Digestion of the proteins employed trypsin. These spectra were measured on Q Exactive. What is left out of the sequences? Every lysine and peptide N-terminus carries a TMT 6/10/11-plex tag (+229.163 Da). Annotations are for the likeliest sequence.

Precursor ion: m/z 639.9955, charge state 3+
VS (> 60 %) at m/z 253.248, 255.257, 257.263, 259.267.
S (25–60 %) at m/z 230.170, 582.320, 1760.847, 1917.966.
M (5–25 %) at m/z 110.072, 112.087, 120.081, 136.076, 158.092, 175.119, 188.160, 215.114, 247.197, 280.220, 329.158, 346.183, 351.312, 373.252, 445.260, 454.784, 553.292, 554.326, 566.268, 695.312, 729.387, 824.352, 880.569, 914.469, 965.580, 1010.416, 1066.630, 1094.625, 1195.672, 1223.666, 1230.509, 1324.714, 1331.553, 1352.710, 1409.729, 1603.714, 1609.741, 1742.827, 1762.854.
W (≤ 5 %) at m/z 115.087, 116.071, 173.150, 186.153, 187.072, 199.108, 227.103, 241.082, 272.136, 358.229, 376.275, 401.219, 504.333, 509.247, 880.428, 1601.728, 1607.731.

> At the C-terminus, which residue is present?
Residue: arginine (R).

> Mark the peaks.
R-17 immonium 112.087, Y immonium 136.076, y1-17 158.092, y1 175.119, y2-17 215.114, cleaved tag 230.170, y3-17 272.136, y4-17 329.158, y4 346.183, b3^2 373.252, b4^2 454.784, y5 509.247, y6 566.268, y7 695.312, y8 824.352, b5 965.580, y10 1010.416, a6 1066.630, b6 1094.625, a7 1195.672, b7 1223.666, y12 1230.509, a8 1324.714, y13 1331.553, b8 1352.710, b9 1409.729, parent 1917.966

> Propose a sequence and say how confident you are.
- KTGYGEEEGYGGGR - firm

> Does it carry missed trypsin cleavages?
Yes: after K1 (1 in all).

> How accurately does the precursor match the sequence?
The m/z should be 639.9951 in theory, so the error is +0.7 ppm.

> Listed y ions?
y1, y4, y5, y6, y7, y8, y10, y12 and y13.